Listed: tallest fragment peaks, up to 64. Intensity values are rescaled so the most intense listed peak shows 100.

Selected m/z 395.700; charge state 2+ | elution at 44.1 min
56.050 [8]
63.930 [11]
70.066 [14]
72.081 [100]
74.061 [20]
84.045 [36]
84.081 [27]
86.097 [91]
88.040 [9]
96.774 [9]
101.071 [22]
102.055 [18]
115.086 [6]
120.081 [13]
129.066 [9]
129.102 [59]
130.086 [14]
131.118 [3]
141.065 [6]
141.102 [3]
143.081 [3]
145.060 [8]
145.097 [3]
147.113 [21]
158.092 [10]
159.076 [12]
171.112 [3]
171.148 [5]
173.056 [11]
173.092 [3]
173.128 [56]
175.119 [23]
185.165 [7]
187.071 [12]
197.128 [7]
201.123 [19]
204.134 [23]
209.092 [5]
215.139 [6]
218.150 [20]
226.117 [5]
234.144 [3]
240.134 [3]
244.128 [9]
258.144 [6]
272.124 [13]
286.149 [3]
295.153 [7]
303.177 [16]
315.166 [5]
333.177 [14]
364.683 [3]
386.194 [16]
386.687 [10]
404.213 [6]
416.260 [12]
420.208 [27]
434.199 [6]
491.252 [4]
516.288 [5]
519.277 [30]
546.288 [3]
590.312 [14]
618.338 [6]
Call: DGVVSE(+57.02)K (75%)
Observed mass: 789.385 Da
Peak labels: imm(V) at 72.081, y1-H2O at 129.102, y4 at 519.277, y3 at 420.208, imm(K-NH3) at 84.081, y1 at 147.113, y2 at 333.177, y1-NH3 at 130.086, b3 at 272.124, b2 at 173.056, a3 at 244.128, a1 at 88.040, a2 at 145.060, y2-H2O at 315.166

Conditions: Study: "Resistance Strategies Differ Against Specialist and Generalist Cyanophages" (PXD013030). Experimental condition: organism: Synechococcus; treatment: cyanophage infection. Peptides were produced with trypsin as the protease. Fragment spectra were generated by HCD and measured on Q Exactive.